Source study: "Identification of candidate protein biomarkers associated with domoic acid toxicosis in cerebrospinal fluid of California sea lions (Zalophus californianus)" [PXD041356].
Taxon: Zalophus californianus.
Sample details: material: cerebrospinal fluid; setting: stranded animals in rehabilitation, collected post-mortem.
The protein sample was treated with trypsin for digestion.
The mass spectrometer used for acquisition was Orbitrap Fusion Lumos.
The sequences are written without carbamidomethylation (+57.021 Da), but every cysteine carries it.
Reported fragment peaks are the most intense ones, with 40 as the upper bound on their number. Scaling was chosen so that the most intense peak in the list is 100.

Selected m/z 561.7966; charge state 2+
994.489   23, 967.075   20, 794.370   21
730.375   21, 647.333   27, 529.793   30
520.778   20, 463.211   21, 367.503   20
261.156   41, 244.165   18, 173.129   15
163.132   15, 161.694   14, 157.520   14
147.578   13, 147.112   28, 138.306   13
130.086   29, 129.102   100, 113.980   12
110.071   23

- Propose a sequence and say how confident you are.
  KSIM[+15.9949]ALSDGGK [99%]

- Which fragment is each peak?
  y1-H2O at 129.102, y1-NH3 at 130.086, y1 at 147.112, y3 at 261.156, y5 at 463.211, precursor-CH4SO++ at 529.793, y7 at 647.333, b7-NH3 at 730.375, y8 at 794.370, y10 at 994.489

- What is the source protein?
  Calbindin (CALB1, A0A6J2ETV1), residues 236 to 246.

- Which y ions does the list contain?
  y1, y3, y5, y7, y8 and y10.